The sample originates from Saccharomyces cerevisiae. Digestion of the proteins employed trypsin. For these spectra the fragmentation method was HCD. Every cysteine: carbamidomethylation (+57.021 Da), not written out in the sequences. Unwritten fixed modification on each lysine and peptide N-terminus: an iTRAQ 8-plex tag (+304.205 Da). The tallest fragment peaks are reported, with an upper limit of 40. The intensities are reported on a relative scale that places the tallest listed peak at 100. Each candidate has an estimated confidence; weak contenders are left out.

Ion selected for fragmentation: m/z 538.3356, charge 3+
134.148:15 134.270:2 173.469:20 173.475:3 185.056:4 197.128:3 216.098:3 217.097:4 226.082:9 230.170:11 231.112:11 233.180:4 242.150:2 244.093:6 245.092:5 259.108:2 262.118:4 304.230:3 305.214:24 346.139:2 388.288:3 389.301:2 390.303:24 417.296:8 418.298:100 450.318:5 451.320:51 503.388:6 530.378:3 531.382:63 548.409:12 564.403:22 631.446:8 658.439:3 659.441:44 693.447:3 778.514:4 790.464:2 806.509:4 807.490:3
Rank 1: LLQFNELK (confidence 99%)
Mods: only the fixed ones | Calculated mass: 1611.9810 Da | Error: +2.5 ppm | From protein: Protein MLP1 (MLP1, Q02455) | Residues: 50-57 | Measured neutral mass: 1611.985 Da
Annotation: 418.298: b1 | 531.382: b2 | 451.320: y1 | 659.441: b3 | 305.214: cleaved tag | 390.303: a1 | 564.403: y2 | 226.082: int NE-H2O | 631.446: a3 | 503.388: a2 | 244.093: int NE | 778.514: a4 | 262.118: int FN | 806.509: b4 | 807.490: y4 | 693.447: y3 | 216.098: int NE-CO | 242.150: int LQ | 790.464: y4-NH3